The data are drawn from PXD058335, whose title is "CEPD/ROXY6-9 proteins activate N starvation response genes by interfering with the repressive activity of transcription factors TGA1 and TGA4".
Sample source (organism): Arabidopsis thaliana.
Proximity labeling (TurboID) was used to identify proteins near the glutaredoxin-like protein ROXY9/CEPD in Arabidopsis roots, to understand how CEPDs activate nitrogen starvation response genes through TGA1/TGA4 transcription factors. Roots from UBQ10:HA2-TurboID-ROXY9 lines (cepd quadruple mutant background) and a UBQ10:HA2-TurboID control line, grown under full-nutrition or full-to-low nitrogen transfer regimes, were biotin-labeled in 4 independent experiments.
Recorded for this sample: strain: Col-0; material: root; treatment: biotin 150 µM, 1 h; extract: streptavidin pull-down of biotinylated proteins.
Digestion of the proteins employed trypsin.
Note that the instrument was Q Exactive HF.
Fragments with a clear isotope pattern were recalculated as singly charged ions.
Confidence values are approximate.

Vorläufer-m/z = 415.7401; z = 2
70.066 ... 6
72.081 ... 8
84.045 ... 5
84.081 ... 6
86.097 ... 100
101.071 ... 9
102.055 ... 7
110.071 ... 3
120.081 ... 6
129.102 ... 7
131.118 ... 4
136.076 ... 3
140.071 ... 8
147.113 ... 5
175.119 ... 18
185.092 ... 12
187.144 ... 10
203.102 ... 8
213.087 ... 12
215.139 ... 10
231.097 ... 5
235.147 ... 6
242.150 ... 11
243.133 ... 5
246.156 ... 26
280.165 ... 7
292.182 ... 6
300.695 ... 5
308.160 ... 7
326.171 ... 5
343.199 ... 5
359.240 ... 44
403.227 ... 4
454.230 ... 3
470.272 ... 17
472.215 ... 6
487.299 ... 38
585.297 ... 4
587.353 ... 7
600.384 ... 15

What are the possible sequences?
ETLQLAR 0.99

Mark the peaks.
84.045 is immonium E-H2O, 86.097 is immonium L/I, 101.071 is immonium Q, 102.055 is a_1, 175.119 is y_1, 187.144 is int(TL-CO), 203.102 is a_2, 213.087 is b_2-H2O, 215.139 is int(TL), 231.097 is b_2, 242.150 is int(LQ), 246.156 is y_2, 292.182 is y_5-NH3++, 300.695 is y_5++, 326.171 is b_3-H2O, 343.199 is int(TLQ), 359.240 is y_3, 454.230 is b_4-H2O, 470.272 is y_4-NH3, 487.299 is y_4, 600.384 is y_5